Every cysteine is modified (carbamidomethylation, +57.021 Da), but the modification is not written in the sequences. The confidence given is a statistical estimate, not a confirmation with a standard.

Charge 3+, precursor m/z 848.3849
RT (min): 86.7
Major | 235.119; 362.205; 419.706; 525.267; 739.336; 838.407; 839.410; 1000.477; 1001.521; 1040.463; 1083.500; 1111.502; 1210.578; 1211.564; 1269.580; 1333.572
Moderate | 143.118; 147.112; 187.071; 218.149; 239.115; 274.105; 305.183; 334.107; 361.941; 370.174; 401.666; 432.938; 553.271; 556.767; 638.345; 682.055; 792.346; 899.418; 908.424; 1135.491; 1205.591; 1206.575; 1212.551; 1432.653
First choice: HTSINGEVSDAVGEM(+15.99)TNM(+15.99)IYGSAK
Assignment confidence: 0.99
Chemical formula: C104H167N29O41S2
Theoretical neutral mass: 2542.1316 Da
Precursor mass error: +0.5 ppm
Cleavages seen: 15 of 23
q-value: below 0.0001
Source protein: Putative chemotaxis protein CheX (cheX, Q6MM24)
Location: 90-113
Protein's organism: Bdellovibrio bacteriovorus
Residues whose order the peaks leave open: H1-T2, S3-N5, G6-E7, S9-D10, G13-M15, N17-M18
What each peak is:
m/z 1111.502: b11
m/z 739.336: b7
m/z 525.267: y5
m/z 362.205: y4
m/z 1269.580: y12-CH4SO
m/z 1210.578: b12
m/z 1040.463: b10
m/z 1333.572: y12
m/z 838.407: b8
m/z 419.706: b8++
m/z 1000.477: y9
m/z 1083.500: a11
m/z 638.345: y6
m/z 370.174: b7++
m/z 553.271: b5
m/z 899.418: y8
m/z 1432.653: y13
m/z 187.071: GE internal
m/z 218.149: y2
m/z 1212.551: y11-CH4SO
m/z 239.115: b2
m/z 908.424: b9-NH3
m/z 305.183: y3
m/z 147.112: y1
m/z 334.107: GEM(+15.99) internal
m/z 274.105: SDA internal

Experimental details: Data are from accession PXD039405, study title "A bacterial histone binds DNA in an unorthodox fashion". The sample: organism: Bdellovibrio bacteriovorus; material: cells; extract: whole cell extract; method: Q Exactive, HCD, 120 min gradient. Digestion was done with trypsin. The fragments were produced by HCD.